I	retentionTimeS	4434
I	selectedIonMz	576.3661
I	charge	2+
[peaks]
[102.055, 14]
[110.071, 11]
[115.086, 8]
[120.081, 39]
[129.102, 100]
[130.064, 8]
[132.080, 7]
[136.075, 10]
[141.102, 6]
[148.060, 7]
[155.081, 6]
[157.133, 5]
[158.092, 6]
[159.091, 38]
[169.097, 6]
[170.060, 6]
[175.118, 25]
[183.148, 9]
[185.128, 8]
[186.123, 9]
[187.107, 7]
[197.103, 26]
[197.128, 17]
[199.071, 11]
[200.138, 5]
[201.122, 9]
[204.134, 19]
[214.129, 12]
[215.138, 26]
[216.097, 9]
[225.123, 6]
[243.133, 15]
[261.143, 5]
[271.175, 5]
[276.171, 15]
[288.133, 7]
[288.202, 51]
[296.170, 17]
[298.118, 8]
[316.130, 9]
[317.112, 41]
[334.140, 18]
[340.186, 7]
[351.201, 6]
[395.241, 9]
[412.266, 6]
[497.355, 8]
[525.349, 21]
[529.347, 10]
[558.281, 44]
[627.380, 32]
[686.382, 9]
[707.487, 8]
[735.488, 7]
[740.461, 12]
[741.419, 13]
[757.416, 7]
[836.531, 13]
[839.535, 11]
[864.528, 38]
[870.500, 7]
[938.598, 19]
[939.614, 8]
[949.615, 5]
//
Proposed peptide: GRVVIPIELR
How sure: confident, 99%
PTMs: none | Theoretical neutral mass: 1150.7186 Da | Precursor error: -0.9 ppm | Explained intensity: 36% | Cleavages seen: 7 of 9 | Protein: Transition state regulatory protein AbrB (abrB, P08874) | Location: 16-25 | Taxon: Bacillus subtilis | Observed mass: 1150.718 Da | Cleavage: one end was not made by the enzyme | Residues the ladder does not order: G1-R2, P6-I7
Assignments: Imm-E (102.06) | y1-NH3 (158.09) | y1 (175.12) | b2-NH3 (197.10) | b2 (214.13) | y2-NH3 (271.18) | y2 (288.20) | b3-NH3 (296.17) | internal PIE (340.19) | b4-NH3 (395.24) | b4 (412.27) | a5 (497.36) | b5 (525.35) | y5 (627.38) | a7 (707.49) | b7 (735.49) | y6 (740.46) | a8 (836.53) | y7 (839.54) | b8 (864.53) | y8 (938.60)

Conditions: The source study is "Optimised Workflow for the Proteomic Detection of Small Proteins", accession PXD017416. organism=Bacillus subtilis subsp. subtilis str. 168. Experimental condition: strain: 168 trp+; material: cells (intracellular proteins); extract: Lys-C digest; method: Q Exactive, HCD. Fragmented by HCD.